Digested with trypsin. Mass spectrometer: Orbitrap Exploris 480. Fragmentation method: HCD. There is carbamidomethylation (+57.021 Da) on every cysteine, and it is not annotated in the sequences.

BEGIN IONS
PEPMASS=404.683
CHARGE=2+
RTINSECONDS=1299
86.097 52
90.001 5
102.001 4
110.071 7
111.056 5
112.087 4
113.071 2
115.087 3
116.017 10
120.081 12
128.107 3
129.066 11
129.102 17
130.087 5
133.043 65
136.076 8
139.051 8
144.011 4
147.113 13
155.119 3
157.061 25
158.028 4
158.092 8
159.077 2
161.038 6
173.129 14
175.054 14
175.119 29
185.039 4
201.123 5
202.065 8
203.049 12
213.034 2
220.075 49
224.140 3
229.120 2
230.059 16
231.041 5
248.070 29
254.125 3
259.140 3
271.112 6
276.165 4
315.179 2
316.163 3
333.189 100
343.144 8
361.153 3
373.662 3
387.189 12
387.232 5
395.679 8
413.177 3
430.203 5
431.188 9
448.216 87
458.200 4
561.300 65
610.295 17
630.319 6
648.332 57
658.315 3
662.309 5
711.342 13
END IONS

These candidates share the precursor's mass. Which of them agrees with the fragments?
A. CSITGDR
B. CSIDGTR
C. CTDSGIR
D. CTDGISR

Answer B: CSIDGTR. Matched ions (b and y): 6 for A, 8 for B, 2 for C and 2 for D.

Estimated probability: 99%
Marked peaks: 86.097 -> Imm-L/I, 112.087 -> Imm-R-NH3, 133.043 -> a1, 158.092 -> y1-NH3, 159.077 -> GT internal, 173.129 -> SI-CO internal, 175.119 -> y1, 201.123 -> SI internal, 220.075 -> a2, 229.120 -> ID internal, 230.059 -> b2-H2O, 248.070 -> b2, 259.140 -> y2-NH3, 276.165 -> y2, 315.179 -> y3-H2O, 316.163 -> y3-NH3, 333.189 -> y3, 343.144 -> b3-H2O, 361.153 -> b3, 387.189 -> IDGT internal, 395.679 -> parent-H2O 2+, 430.203 -> y4-H2O, 431.188 -> y4-NH3, 448.216 -> y4, 561.300 -> y5, 630.319 -> y6-H2O, 648.332 -> y6